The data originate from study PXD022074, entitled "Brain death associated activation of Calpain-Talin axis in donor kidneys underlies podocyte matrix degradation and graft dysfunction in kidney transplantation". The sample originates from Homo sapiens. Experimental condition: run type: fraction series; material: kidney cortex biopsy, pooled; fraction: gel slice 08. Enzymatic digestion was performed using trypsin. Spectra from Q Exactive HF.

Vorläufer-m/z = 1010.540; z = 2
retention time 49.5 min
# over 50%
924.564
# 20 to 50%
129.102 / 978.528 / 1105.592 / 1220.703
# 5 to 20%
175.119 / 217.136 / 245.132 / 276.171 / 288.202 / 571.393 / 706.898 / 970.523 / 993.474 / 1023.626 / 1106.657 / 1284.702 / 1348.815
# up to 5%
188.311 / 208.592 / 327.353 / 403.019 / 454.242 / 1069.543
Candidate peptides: {"IMESFKNM(ox)VPQQALVIR": 0.99}
Modifications: oxidation on M8; Chemical formula: C89H150N24O25S2; Intensity explained: 62%; Backbone bonds with an ion: 8 of 16; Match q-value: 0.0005; Measured neutral mass: 2019.065 Da
Ion assignments:
- y1 +R, 175.119
- y2 +I, 288.202
- y5 +ALV, 571.393
- y8 +PQQ, 924.564
- y9 +V, 1023.626
- y11 +NM(ox), 1284.702
- y12++ +K, 706.898
- b2 +IM, 245.132
- y11-CH4SO, 1220.703
- a2, 217.136
- int. FK, 276.171